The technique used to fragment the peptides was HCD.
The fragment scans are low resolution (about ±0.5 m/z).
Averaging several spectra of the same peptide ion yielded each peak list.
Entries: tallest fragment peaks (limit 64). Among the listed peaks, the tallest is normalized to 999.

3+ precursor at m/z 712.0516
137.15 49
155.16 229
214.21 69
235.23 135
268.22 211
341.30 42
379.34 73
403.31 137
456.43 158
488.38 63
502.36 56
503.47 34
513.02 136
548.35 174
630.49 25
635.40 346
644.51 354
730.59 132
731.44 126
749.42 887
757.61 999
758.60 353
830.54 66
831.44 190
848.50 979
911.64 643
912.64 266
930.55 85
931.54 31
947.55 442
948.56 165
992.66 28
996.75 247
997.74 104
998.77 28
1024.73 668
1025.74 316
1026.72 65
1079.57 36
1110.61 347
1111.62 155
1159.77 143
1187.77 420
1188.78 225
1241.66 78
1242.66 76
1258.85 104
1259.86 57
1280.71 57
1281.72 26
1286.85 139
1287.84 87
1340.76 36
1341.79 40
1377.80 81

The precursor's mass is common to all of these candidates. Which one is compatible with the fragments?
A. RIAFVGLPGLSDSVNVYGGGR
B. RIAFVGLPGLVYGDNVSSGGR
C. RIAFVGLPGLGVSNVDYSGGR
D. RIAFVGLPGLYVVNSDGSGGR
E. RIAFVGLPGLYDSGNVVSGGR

RIAFVGLPGLYVVNSDGSGGR, labeled D.

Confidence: 99%
Matched peaks:
y2-18	214.21
b3	341.30
b7^2+	379.34
b9^2+	456.43
b4	488.38
b10^2+	513.02
y6	548.35
y7	635.40
b6	644.51
y8	749.42
b7	757.61
b7 isotope	758.60
y9-18	830.54
y9-17	831.44
y9	848.50
b9	911.64
b9 isotope	912.64
y10-17	930.55
y10-17 isotope	931.54
y10	947.55
y10 isotope	948.56
a10	996.75
b10	1024.73
b10 isotope	1025.74
y11	1110.61
y11 isotope	1111.62
a11	1159.77
b11	1187.77
b11 isotope	1188.78
a12	1258.85
y13	1280.71
y13 isotope	1281.72
b12	1286.85
b12 isotope	1287.84
y14	1377.80